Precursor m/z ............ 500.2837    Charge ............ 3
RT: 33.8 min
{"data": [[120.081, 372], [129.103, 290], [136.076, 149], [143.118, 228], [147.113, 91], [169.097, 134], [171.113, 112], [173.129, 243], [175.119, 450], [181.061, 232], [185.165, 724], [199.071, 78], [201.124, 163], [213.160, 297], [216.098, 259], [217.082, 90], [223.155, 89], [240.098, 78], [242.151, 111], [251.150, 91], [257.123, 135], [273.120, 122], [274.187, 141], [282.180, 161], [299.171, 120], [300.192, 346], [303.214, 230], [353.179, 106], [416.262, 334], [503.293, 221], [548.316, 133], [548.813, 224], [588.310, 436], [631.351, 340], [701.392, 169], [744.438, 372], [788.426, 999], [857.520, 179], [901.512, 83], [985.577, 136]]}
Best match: SQGIQQLLQAEKR
Posterior probability: 0.99
Close rivals: none close
Elemental formula: C63H111N21O21
Theoretical neutral mass: 1497.8263 Da
Precursor error: +2.0 ppm
Matched intensity: 31%
Bond coverage: 9 of 12
Observed mass: 1497.829 Da
Specificity: one end was not made by the enzyme
Order not shown by the fragments: S1-Q2, I4-Q5, A10-E11
Marked peaks:
m/z 175.119: y1
m/z 199.071: b2-NH3
m/z 216.098: b2
m/z 273.120: b3
m/z 299.171: internal QGI
m/z 303.214: y2
m/z 503.293: y4
m/z 548.316: y9-H2O²⁺
m/z 548.813: y9-NH3²⁺
m/z 631.351: y5
m/z 744.438: y6
m/z 857.520: y7
m/z 985.577: y8

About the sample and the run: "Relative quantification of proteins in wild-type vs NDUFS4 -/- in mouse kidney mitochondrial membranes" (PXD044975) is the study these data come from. Biological source: Mus musculus. The study examines how loss of complex I subunit NDUFS4, in a mouse model of Leigh syndrome, affects complex I structure, assembly and function. This dataset gives label-free relative quantification of proteins in kidney mitochondrial membranes from wild-type and ndufs4 knockout littermates, with repeated injections of one sample per genotype. Sample details: material: kidney mitochondrial membranes; genotype: wild type; health: healthy; time: age 4-5 weeks. Digestion: trypsin. Instrument = Q Exactive HF; fragmentation = HCD.